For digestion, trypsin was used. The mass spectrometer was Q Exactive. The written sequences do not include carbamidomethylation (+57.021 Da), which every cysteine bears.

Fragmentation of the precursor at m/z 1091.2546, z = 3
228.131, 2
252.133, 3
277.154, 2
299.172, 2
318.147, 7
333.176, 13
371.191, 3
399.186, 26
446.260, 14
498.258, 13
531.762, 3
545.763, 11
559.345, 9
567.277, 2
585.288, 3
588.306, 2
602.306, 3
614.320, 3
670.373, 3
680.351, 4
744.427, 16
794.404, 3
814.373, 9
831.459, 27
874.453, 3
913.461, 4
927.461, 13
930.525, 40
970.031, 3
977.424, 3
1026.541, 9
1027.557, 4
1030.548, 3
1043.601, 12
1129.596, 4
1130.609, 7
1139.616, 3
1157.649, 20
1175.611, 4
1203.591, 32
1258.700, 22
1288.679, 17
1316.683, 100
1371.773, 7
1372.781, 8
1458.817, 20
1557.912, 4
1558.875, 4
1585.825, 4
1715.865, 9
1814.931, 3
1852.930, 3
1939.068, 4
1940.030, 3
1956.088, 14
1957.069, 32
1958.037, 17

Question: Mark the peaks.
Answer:
ion	m/z
y3 +DAK	333.18
y4 +L	446.26
y5 +I	559.35
y7 +GQ	744.43
y8 +S	831.46
y9 +V	930.53
y10 +I	1043.60
y11 +N	1157.65
y12 +T	1258.70
y13 +L	1371.77
y14 +S	1458.82
y19	1956.09
b8	814.37
b9 +L	927.46
b10++ +Y	545.76
b11 +L	1203.59
b11++	602.31
b12 +I	1316.68
b15 +PTA	1585.83
y6-NH3	670.37
y19-NH3	1939.07
y19-NH3++	970.03
a11	1175.61
int. LY	277.15
int. GQI	299.17
int. PTAE	399.19
int. PTAEV	498.26
int. PTAEVS	585.29
y13 isotope	1372.78

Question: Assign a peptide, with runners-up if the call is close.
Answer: IGRDGEADLYLIPTAEVSLTNIVSGQILDAK (high, 99%)

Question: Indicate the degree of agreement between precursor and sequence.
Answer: The computed m/z is 1091.2522; the error is therefore +2.2 ppm.

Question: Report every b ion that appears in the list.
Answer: b8, b9, b10, b11, b12 and b15.

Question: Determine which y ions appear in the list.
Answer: y3, y4, y5, y7, y8, y9, y10, y11, y12, y13, y14 and y19.

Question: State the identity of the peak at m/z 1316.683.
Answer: The signal at m/z 1316.683 corresponds to b12, namely the first 12 residues (IGRDGEADLYLI), charge 1+.